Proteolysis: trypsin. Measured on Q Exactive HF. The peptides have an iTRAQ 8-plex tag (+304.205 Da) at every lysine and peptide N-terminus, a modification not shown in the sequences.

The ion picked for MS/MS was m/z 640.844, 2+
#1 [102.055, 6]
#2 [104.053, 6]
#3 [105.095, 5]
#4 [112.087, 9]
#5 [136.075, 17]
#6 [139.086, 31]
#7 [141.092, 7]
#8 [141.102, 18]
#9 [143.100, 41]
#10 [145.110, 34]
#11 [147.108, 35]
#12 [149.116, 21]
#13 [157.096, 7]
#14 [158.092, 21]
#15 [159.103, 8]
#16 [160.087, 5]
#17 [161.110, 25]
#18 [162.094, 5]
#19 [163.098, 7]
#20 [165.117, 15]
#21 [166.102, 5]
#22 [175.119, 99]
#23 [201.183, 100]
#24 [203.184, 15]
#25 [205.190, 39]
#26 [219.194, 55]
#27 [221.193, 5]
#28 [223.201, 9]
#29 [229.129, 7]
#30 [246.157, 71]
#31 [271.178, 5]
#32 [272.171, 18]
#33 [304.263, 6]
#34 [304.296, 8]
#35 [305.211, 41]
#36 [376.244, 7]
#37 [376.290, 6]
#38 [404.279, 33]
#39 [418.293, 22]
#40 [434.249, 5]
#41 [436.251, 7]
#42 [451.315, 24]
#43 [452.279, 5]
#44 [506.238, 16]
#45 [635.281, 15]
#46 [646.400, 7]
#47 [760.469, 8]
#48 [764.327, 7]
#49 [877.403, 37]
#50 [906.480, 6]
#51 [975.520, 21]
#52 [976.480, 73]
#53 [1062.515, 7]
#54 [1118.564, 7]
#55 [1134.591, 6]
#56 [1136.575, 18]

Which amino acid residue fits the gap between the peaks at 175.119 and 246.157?
The difference is 71.038, which corresponds to alanine (A), residue mass 71.037.

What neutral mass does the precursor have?
The calculation (m/z − 1.00728) × 2 returns 1279.673 Da.

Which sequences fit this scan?
VLEEMEAR
Reliability: 0.99
Not ruled out: nothing close

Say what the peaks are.
y1: 175.119
y2: 246.157
y4: 506.238
y5: 635.281
y6: 764.327
y7: 877.403
b1: 404.279
b3: 646.400
b5: 906.480
y1-NH3: 158.092
y2-NH3: 229.129
a1: 376.290
E immonium: 102.055
M immonium: 104.053
R-NH3 immonium: 112.087
intact tag: 305.211

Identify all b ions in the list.
b1, b3 and b5.